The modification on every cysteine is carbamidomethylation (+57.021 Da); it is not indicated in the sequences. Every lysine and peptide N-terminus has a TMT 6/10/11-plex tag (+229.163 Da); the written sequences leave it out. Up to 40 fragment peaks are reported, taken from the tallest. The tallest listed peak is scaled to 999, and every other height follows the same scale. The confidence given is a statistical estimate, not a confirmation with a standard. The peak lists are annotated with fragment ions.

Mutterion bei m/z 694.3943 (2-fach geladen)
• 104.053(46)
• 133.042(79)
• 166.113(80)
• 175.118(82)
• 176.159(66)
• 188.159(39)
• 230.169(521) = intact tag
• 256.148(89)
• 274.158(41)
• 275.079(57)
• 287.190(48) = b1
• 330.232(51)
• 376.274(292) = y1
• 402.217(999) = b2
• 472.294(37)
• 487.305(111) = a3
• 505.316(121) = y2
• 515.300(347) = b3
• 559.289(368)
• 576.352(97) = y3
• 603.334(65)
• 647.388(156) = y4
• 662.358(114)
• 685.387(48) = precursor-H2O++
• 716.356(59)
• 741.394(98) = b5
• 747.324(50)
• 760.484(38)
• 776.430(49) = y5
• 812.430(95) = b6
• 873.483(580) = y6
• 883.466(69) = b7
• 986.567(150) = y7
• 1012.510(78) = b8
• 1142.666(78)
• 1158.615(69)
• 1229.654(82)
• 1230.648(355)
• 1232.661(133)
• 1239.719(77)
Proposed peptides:
1. GDIPEAAEK [0.99]
Modifications: only the fixed ones | Formula: C55[13C]8H104N12[15N]2O20 | Monoisotopic mass: 1386.7760 Da | Precursor error: -1.4 ppm | Share of listed intensity explained: 64% | Cleavages seen: 8 of 8 | From protein: Uncharacterized protein (NEMVEDRAFT_v1g243188, A7S6E5) | Protein positions: 870-878 | Neutral mass: 1386.774 Da

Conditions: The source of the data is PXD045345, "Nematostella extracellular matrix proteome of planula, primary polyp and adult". Species of origin: Nematostella vectensis. The sample: material: decellularized mesoglea (extracellular matrix). Protein cleavage by trypsin. For these measurements the instrument was Q Exactive.